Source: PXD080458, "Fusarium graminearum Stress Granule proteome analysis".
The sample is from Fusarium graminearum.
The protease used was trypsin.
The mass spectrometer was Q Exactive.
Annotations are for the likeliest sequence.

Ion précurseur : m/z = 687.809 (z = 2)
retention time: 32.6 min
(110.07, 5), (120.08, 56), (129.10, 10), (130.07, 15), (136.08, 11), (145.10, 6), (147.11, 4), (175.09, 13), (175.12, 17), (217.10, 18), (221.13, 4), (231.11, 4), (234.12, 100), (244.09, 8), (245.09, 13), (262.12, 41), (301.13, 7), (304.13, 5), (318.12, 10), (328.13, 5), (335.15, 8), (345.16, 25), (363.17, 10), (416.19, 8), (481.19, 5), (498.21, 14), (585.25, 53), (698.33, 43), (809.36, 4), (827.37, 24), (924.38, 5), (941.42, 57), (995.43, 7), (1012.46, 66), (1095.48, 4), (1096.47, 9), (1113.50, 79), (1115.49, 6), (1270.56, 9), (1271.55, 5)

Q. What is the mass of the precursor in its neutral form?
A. 1373.603 Da, found by subtracting 1.00728 from the m/z and multiplying the difference by 2.

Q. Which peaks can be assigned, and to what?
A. y1 = 175.12, y2 = 335.15, y3 = 498.21, y4 = 585.25, y5 = 698.33, y6 = 827.37, y7 = 941.42, y8 = 1012.46, y9 = 1113.50, b2 = 262.12, b3 = 363.17, y2-NH3 = 318.12, y3-NH3 = 481.19, y6-H2O = 809.36, y7-NH3 = 924.38, y8-NH3 = 995.43, y9-NH3 = 1096.47, b2-NH3 = 245.09, b3-H2O = 345.16, a2 = 234.12, NE internal = 244.09, Imm-F = 120.08, Imm-Y = 136.08

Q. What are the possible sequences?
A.
1. NFTANEISYC[Carbamidomethyl]R, 0.99

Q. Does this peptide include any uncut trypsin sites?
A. Count: 0.

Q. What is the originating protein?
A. Fatty acid synthase subunit alpha (FUG_LOCUS541756, A0A679PC74, Gibberella zeae), residues 1760 to 1770 (other genes whose proteins hold it: 1).

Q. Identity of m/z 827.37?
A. m/z 827.37 is y6: the last 6 residues (EISYCR), charge 1+.

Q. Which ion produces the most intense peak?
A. m/z 234.12 represents a2, namely the first 2 residues (NF), charge 1+, minus CO.